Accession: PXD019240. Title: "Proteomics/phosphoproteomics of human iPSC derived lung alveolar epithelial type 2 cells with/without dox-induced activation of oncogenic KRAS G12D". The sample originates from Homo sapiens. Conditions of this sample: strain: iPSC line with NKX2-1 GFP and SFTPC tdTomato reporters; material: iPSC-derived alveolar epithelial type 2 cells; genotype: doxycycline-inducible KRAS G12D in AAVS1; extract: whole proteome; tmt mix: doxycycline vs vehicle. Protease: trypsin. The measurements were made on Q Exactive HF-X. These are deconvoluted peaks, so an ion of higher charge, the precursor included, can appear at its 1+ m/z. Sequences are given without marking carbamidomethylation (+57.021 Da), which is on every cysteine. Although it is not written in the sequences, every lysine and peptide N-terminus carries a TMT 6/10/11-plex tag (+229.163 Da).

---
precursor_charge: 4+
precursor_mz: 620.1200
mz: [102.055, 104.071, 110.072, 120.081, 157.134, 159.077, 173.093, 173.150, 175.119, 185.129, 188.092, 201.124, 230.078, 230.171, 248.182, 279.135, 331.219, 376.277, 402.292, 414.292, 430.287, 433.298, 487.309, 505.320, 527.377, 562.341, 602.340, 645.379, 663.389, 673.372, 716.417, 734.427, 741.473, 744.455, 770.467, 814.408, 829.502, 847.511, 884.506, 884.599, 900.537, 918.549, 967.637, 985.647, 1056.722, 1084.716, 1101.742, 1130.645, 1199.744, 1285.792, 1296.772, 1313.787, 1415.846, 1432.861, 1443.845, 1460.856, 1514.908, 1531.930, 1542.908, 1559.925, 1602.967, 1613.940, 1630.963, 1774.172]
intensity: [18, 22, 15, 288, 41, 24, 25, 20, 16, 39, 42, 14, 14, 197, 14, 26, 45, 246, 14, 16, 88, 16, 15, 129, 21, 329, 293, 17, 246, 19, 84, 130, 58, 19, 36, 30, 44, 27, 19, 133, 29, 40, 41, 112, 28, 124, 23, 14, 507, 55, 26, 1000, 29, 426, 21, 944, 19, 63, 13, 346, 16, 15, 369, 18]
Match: TVPKTVDNFVALATGEK (confidence 99%)
PTMs: only the fixed ones
Molecular formula: C104[13C]12H192N23[15N]3O32
Calculated monoisotopic mass: 2476.4510 Da
Matched intensity: 89%
Cleavages seen: 15 of 16
Protein: Peptidyl-prolyl cis-trans isomerase B (PPIB, P23284)
Residues: 68-84
Organism: Homo sapiens
Peak assignments: {"102.055": "Imm-E", "120.081": "Imm-F", "157.134": "AL-CO internal", "159.077": "TG internal", "173.093": "AT internal", "185.129": "AL internal", "201.124": "TV internal", "230.078": "DN internal", "230.171": "whole tag", "331.219": "b(1)", "376.277": "y(1)", "402.292": "a(2)", "430.287": "b(2)", "487.309": "y(2)-H2O", "505.320": "y(2)", "562.341": "y(3)", "645.379": "y(4)-H2O", "663.389": "y(4)", "716.417": "y(16)+++", "734.427": "y(5)", "770.467": "PKTVD internal", "829.502": "y(6)-H2O", "847.511": "y(6)", "884.506": "PKTVDN internal", "884.599": "b(4)", "900.537": "y(7)-H2O", "918.549": "y(7)", "967.637": "b(5)-H2O", "985.647": "b(5)", "1056.722": "a(6)", "1084.716": "b(6)", "1199.744": "b(7)", "1285.792": "a(8)", "1313.787": "b(8)", "1432.861": "a(9)", "1460.856": "b(9)", "1531.930": "a(10)", "1542.908": "b(10)-NH3", "1559.925": "b(10)", "1602.967": "a(11)", "1613.940": "b(11)-NH3", "1630.963": "b(11)"}